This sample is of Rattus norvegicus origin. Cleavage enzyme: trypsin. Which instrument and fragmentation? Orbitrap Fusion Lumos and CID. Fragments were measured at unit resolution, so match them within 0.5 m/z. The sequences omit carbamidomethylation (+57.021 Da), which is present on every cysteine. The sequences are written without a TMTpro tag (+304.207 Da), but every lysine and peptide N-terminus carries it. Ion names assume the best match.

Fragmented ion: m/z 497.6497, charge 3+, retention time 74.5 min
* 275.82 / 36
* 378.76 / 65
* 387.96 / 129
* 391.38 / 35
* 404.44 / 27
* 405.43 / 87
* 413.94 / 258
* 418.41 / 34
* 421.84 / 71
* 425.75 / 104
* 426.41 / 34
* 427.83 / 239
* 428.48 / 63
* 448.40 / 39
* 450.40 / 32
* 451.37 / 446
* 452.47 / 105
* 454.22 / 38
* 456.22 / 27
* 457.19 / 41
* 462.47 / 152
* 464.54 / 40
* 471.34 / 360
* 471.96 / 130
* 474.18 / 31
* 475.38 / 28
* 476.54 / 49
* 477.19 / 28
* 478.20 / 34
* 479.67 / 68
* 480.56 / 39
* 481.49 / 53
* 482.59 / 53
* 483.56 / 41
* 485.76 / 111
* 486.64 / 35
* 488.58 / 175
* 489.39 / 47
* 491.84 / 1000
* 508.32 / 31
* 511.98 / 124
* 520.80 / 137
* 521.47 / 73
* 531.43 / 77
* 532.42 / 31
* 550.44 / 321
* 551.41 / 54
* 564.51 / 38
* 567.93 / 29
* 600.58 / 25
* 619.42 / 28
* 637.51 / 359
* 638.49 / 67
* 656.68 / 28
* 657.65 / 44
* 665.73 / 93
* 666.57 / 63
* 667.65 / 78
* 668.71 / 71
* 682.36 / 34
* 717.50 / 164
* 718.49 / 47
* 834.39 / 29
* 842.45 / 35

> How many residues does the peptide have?
7 amino acid residues.

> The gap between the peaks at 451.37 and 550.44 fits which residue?
The peaks are 99.07 apart, matching valine (V) with residue mass 99.07.

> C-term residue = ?
Lysine [K].

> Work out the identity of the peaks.
491.84 -> prec-H2O³⁺, 451.37 -> y1, 471.34 -> b5²⁺, 637.51 -> y3, 550.44 -> y2, 427.83 -> b4²⁺, 717.50 -> b3, 462.47 -> b5-H2O²⁺, 520.80 -> b6²⁺, 387.96 -> y4²⁺, 511.98 -> b6-H2O²⁺, 452.47 -> y1+i, 531.43 -> b2, 638.49 -> y3+i, 551.41 -> y2+i, 718.49 -> b3+i, 418.41 -> b1, 619.42 -> y3-H2O

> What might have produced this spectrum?
- ILWHSVK (confidence 99%)